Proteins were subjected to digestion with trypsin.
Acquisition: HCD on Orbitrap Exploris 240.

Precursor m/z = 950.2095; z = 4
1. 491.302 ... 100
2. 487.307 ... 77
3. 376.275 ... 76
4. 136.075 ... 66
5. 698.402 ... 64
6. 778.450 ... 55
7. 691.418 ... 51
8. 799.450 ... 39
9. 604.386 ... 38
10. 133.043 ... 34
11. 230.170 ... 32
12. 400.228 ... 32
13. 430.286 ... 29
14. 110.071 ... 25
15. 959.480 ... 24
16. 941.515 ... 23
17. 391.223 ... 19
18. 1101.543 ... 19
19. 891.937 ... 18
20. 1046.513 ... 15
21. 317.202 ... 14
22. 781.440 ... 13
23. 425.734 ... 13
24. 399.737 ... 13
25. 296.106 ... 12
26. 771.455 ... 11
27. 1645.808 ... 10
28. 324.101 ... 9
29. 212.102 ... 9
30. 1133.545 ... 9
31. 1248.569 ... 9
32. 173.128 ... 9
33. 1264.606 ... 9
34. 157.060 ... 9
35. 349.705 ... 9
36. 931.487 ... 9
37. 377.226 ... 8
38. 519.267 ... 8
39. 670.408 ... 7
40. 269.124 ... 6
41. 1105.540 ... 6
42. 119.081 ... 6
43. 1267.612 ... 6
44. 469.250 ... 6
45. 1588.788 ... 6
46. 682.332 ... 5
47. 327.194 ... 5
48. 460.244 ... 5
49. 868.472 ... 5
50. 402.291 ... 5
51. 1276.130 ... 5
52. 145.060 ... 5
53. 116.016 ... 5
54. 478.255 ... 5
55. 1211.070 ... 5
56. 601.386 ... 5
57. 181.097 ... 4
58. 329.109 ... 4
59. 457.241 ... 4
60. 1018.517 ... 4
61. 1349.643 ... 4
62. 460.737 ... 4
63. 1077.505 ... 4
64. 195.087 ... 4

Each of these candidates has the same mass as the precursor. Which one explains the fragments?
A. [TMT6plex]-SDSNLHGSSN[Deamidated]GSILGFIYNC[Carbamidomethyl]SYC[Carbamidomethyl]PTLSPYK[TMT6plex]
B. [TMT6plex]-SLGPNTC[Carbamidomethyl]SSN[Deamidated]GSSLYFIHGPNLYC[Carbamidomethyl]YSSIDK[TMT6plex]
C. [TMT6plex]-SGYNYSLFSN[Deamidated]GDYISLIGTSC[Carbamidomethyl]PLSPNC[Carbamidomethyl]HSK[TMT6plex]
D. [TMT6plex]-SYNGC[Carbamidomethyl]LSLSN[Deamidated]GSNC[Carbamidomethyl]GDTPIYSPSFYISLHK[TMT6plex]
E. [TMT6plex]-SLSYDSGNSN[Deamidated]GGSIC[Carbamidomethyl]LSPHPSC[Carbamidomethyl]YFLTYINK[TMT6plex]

(B)
Matching b and y ions: 3 for A, 22 for B, 2 for C, 3 for D and 3 for E.

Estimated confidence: 95%
Annotated peaks:
* 110.071 = immonium H
* 133.043 = immonium C(cam)
* 136.075 = immonium Y
* 145.060 = int. GS
* 195.087 = int. HG
* 212.102 = int. PN
* 230.170 = tag ion
* 269.124 = int. GPN
* 296.106 = int. YC[Carbamidomethyl]-CO
* 317.202 = b1
* 324.101 = int. YC[Carbamidomethyl]
* 376.275 = y1
* 402.291 = a2
* 430.286 = b2
* 487.307 = b3
* 491.302 = y2
* 604.386 = y3
* 670.408 = a5
* 691.418 = y4
* 698.402 = b5
* 771.455 = a6
* 778.450 = y5
* 781.440 = b6-H2O
* 799.450 = b6
* 891.937 = y13^2
* 931.487 = a7
* 941.515 = y6
* 959.480 = b7
* 1018.517 = a8
* 1046.513 = b8
* 1101.543 = y7
* 1133.545 = b9
* 1211.070 = b21^2
* 1248.569 = b10
* 1264.606 = y8
* 1267.612 = b22^2
* 1588.788 = y11
* 1645.808 = y12